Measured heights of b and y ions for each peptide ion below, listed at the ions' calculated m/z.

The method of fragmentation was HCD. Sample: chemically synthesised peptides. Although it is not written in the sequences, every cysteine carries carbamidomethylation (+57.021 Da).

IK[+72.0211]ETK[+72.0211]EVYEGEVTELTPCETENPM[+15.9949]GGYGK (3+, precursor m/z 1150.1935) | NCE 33
204.1343 23 y2
314.2074 24 b2
443.2500 30 b3
481.2405 50 y5
744.4138 20 b5
873.4564 60 b6
972.5248 100 b7
1135.5881 23 b8
1264.6307 29 b9
1450.6948 51 b11

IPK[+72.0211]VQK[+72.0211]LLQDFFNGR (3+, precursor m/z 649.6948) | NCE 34
175.1190 13 y1
211.1441 4 b2
232.1404 7 y2
320.6637 3 y5^2
346.1833 20 y3
411.2602 20 b3
419.7553 70 b6^2
476.2973 4 b7^2
493.2518 47 y4
510.3286 21 b4
638.3872 31 b5
640.3202 79 y5
655.3486 4 y10^2
755.3471 96 y6
838.5033 94 b6
883.4057 100 y7
951.5873 47 b7
996.4897 56 y8
1064.6714 6 b8
1109.5739 9 y9
1307.7570 3 b10

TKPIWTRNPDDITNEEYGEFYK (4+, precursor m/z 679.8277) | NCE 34
147.1128 31 y1
230.1499 46 b2
310.1761 46 y2
327.2027 4 b3
403.6896 8 y6^2
440.2867 2 b4
442.2610 2 b7^2
457.2445 35 y3
499.2825 5 b8^2
586.2871 14 y4
605.3224 8 b10^2
643.3086 99 y5
662.8359 56 b11^2
719.3779 19 b12^2
727.4138 19 b6
769.9017 12 b13^2
806.3719 100 y6
826.9232 12 b14^2
883.5148 4 b7
891.4445 10 b15^2
917.3943 13 y15^2
935.4146 37 y7
955.9658 7 b16^2
997.5578 4 b8
1064.4572 14 y8
1139.0084 3 y18^2
1178.5000 12 y9
1324.6644 8 b11

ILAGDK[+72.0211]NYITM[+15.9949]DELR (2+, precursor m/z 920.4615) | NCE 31
175.1190 100 y1
227.1754 77 b2
288.2030 20 y2
298.2125 20 b3
417.2456 15 y3
447.2235 14 y7^2
470.2609 4 b5
528.7551 4 y8^2
532.2725 30 y4
670.3770 1 b6
679.3079 29 y5
776.8636 10 b13^2
780.3557 84 y6
784.4199 5 b7
893.4397 24 y7
1056.5031 15 y8
1170.5459 34 y9
1370.6620 3 y10
1542.7104 6 y12
1552.7200 3 b13
1613.7476 8 y13

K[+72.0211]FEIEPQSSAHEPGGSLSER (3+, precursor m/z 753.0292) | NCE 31
175.1190 31 y1
304.1616 1 y2
348.1918 45 b2
391.1936 2 y3
477.2344 39 b3
504.2776 1 y4
534.7571 1 y10^2
590.3184 6 b4
591.3097 1 y5
613.7916 2 y12^2
648.3311 1 y6
657.3077 2 y13^2
705.3526 4 y7
721.3369 13 y14^2
728.3412 5 b12^2
769.8633 100 y15^2
802.4053 81 y8
833.8890 5 b15^2
834.3846 22 y16^2
890.9266 19 y17^2
931.4479 25 y9
944.4724 1 b7
955.4479 42 y18^2
1028.9822 13 y19^2
1031.5044 1 b8
1068.5068 7 y10
1139.5439 5 y11
1189.5735 1 b10
1313.6080 1 y13
1538.7194 2 y15

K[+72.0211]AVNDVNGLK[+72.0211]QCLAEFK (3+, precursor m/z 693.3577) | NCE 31
147.1128 25 y1
212.1155 9 y3^2
272.1605 45 b2
294.1812 14 y2
371.2289 100 b3
423.2238 74 y3
494.2609 40 y4
600.2988 68 b5
607.3450 19 y5
633.3315 7 y10^2
813.4101 6 b7
983.5156 28 b9

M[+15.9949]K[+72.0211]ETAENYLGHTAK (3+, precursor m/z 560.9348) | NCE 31
147.1128 39 y1
218.1499 10 y2
228.6319 5 y4^2
257.1426 8 y5^2
289.6281 1 b4^2
313.6847 7 y6^2
319.1976 21 y3
325.1467 2 b5^2
348.1588 21 b2
456.2565 9 y4
477.2014 12 b3
513.2780 100 y5
516.7591 8 y9^2
528.2211 1 b8^2
578.2490 13 b4
602.8015 7 y11^2
613.2739 4 b10^2
626.3621 58 y6
649.2861 25 b5
667.3228 1 y12^2
767.3808 4 y13^2
778.3287 26 b6
789.4254 28 y7
892.3717 12 b7
903.4683 19 y8
1032.5109 7 y9
1055.4351 2 b8

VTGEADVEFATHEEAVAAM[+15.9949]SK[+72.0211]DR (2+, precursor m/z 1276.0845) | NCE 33
175.1190 100 y1
201.1234 24 b2
387.1874 24 b4
490.2620 18 y3
573.2515 88 b6
577.2940 41 y4
672.3199 28 b7
724.3294 18 y5
795.3665 33 y6
801.3625 33 b8
866.4036 64 y7
948.4309 19 b9
965.4720 29 y8
989.9624 21 y17^2
1036.5092 35 y9
1120.5157 18 b11
1165.5518 39 y10
1294.5944 63 y11
1386.6172 20 b13
1431.6533 52 y12
1515.6598 33 b14
1532.7009 32 y13
1586.6969 21 b15
1603.7380 42 y14
1685.7654 24 b16
1750.8065 28 y15
1756.8025 21 b17

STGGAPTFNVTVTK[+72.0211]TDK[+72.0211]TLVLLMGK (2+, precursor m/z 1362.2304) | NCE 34
147.1128 23 y1
204.1343 59 y2
335.1747 92 y3
374.1670 22 b5
448.2588 98 y4
561.3429 100 y5
660.4113 55 y6
932.4472 20 b10
1591.8975 40 y13

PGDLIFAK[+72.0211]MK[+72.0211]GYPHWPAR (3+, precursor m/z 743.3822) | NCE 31
155.0815 9 b2
175.1190 42 y1
246.1561 11 y2
270.1085 89 b3
333.6772 5 y5^2
343.2088 49 y3
382.2036 32 y6^2
383.1925 59 b4
457.7527 17 b8^2
492.2459 5 y8^2
496.2766 17 b5
529.2881 30 y4
592.3040 38 y9^2
643.3450 16 b6
666.3470 14 y5
714.3821 3 b7
763.3998 100 y6
793.4008 27 y12^2
866.9351 8 y13^2
926.4631 7 y7
980.0191 12 y15^2
983.4846 60 y8
1045.5387 5 b9
1183.6007 34 y9
1314.6412 16 y10
1732.8628 3 y13

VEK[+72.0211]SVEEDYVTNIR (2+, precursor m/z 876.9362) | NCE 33
175.1190 29 y1
229.1183 18 b2
288.2030 9 y2
402.2459 8 y3
429.2344 33 b3
503.2936 30 y4
505.2511 18 y8^2
516.2664 15 b4
602.3621 17 y5
765.4254 34 y6
880.4523 32 y7
1009.4949 56 y8
1138.5375 96 y9
1237.6060 51 y10
1324.6379 100 y11
1524.7540 13 y12
1653.7966 3 y13